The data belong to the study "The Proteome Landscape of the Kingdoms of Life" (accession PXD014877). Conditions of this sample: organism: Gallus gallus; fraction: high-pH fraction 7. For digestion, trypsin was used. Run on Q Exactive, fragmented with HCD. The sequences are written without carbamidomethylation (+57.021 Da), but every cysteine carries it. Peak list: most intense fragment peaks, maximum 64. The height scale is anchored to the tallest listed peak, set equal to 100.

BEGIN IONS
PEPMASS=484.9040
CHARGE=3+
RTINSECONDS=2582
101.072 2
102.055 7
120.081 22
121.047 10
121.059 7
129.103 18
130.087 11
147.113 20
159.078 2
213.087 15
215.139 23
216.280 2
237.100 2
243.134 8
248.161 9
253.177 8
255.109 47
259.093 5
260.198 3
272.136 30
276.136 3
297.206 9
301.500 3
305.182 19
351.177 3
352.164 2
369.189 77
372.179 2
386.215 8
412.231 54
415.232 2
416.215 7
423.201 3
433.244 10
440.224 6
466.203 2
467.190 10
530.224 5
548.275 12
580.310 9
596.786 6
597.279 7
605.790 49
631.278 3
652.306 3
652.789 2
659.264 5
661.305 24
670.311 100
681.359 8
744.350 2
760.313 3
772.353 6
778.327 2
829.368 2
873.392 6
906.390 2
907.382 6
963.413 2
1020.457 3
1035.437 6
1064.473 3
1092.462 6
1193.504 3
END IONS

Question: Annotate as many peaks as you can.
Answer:
147.113	y1 +K
248.161	y2 +T
305.182	y3 +G
433.244	y4 +Q
580.310	y5 +F
681.359	y6 +T
548.275	y9^2 +REE
605.790	y10^2 +D
670.311	y11^2 +E
243.134	b2 +LE
772.353	b6
873.392	b7 +T
1020.457	b8 +F
129.103	y1-H2O
130.087	y1-NH3
415.232	y4-H2O
416.215	y4-NH3
596.786	y10-H2O^2
597.279	y10-NH3^2
661.305	y11-H2O^2
215.139	a2
744.350	a6
159.078	internal GT
259.093	internal EE
272.136	internal DR
276.136	internal FQ
530.224	internal EDRE
101.072	imm Q
102.055	imm E
120.081	imm F

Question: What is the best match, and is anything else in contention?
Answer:
1. LEDREETFQGTK (0.99)

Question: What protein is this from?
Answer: Proteasome activator complex subunit 3 (PSME3, Q5F3J5, Gallus gallus), residues 89 to 100.

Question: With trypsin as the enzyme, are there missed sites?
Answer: 1; cleavage was missed after R4.

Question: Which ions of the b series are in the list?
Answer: b2, b6, b7 and b8.

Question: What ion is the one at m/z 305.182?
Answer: The identity of the m/z 305.182 peak is y3: the last 3 residues (GTK), charge 1+.